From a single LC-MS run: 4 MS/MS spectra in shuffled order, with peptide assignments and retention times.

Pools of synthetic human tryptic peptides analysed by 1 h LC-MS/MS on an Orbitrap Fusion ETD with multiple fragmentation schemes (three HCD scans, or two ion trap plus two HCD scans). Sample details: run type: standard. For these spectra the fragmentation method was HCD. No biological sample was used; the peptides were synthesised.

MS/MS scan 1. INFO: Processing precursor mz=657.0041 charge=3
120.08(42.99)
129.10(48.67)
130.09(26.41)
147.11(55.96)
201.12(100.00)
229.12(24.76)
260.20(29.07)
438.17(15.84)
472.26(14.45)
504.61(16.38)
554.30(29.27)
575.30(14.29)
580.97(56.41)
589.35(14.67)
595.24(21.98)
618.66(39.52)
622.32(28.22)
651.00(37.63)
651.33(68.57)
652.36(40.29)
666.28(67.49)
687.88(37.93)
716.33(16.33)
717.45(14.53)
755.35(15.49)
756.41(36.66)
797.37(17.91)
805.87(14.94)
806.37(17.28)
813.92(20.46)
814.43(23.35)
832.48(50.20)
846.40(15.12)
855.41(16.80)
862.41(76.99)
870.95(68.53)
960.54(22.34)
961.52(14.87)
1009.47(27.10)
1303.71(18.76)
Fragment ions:
y1	147.11
y2	260.20
y5	589.35
y6	717.45
y7	832.48
y8	960.54
y9^2	554.30
y11	1303.71
y11^2	652.36
y12^2	687.88
y13^2	756.41
y14^2	813.92
y15^2	870.95
y15^3	580.97
y16^3	618.66
b2	229.12
b5	595.24
b6	666.28
b8	862.41
b9	1009.47
b13^2	755.35
b14^2	805.87
b15^2	855.41
y1-H2O	129.10
y1-NH3	130.09
y8-NH3^2	472.26
b15-H2O^2	846.40
a2	201.12
precursor-H2O^3	651.00
precursor-NH3^3	651.33
internal-NDHA	438.17
F immonium	120.08
b14^2 13C	806.37
y14^2 13C	814.43
Ranked matches:
* DINDHAPVFQDKETVLK (0.99)
tR = 33.5 min

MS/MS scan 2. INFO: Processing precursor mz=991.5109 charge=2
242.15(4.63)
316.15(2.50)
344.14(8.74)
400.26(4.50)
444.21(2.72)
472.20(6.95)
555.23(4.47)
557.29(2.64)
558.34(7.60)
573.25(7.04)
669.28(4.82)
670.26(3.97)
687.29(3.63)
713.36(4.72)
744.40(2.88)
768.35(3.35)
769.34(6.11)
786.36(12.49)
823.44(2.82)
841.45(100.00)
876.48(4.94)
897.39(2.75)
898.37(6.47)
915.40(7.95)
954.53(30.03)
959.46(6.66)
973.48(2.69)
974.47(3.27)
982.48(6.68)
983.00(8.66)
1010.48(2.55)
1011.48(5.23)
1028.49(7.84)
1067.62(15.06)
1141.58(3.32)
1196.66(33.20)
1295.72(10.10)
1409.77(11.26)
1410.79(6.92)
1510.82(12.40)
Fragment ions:
y3	400.26
y5	558.34
y7	744.40
y8	841.45
y9	954.53
y10	1067.62
y11	1196.66
y12	1295.72
y13	1409.77
y14	1510.82
y16^2	876.48
b3	344.14
b4	472.20
b5	573.25
b6	687.29
b7	786.36
b8	915.40
b9	1028.49
b10	1141.58
y8-H2O	823.44
b5-H2O	555.23
b6-H2O	669.28
b6-NH3	670.26
b7-H2O	768.35
b7-NH3	769.34
b8-H2O	897.39
b8-NH3	898.37
b9-H2O	1010.48
a3	316.15
a4	444.21
precursor-NH3^2	983.00
internal-LQ	242.15
Ranked matches:
* DDLQTNVEIIPGESAPRK (0.99)
tR = 36.0 min

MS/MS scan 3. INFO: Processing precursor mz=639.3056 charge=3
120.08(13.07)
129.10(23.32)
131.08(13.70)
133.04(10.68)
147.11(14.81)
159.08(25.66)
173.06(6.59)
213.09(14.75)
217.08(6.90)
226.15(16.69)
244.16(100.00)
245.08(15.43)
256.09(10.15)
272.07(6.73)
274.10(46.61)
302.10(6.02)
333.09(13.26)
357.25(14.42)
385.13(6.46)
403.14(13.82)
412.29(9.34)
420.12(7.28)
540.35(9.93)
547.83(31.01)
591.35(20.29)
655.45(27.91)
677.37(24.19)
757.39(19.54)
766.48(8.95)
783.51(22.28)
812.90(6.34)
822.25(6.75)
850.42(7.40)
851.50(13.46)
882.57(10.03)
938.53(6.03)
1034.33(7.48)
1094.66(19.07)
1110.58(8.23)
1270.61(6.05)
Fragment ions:
y1	147.11
y2	244.16
y3	357.25
y6	655.45
y7	783.51
y8	882.57
y10	1094.66
y10^2	547.83
y11^2	591.35
y13^2	677.37
y14^2	757.39
b2	159.08
b3	274.10
b4	403.14
b10	1034.33
y1-H2O	129.10
y2-H2O	226.15
y7-NH3	766.48
y15-H2O^2	812.90
b3-H2O	256.09
b4-H2O	385.13
a2	131.08
internal-GD	173.06
internal-PD	213.09
internal-DE-CO	217.08
internal-DE	245.08
internal-GDE	302.10
internal-C(cam)GD	333.09
internal-GKIL	412.29
internal-C(cam)GDS	420.12
C(cam) immonium	133.04
Ranked matches:
* TGDEC(cam)GDSPDVQGKILPK (0.99)
tR = 28.2 min

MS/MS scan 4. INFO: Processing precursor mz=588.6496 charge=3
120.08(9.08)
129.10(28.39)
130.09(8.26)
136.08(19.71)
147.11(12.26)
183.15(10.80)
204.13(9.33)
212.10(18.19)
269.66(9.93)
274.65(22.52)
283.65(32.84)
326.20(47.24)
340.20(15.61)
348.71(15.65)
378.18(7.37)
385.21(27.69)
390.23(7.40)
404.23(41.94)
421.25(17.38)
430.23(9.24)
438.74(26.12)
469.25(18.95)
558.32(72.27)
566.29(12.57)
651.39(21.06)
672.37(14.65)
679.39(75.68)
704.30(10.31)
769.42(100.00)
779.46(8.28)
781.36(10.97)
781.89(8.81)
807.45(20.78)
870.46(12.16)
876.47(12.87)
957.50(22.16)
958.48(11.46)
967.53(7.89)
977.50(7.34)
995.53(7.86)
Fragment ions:
y1	147.11
y2	204.13
y6	558.32
y7	672.37
y8	769.42
y8^2	385.21
y9	870.46
y10	957.50
b5	469.25
b6^2	283.65
b7	679.39
b7^2	340.20
b8	807.45
b8^2	404.23
b10	995.53
y1-H2O	129.10
y1-NH3	130.09
b6-H2O^2	274.65
b9-H2O	876.47
b9-H2O^2	438.74
a7	651.39
a8	779.46
a10	967.53
internal-PN	212.10
internal-LQST	430.23
internal-PNPSGL	566.29
Ranked matches:
* PGRASPLQSTPNPSGLGK (0.99)
tR = 27.3 min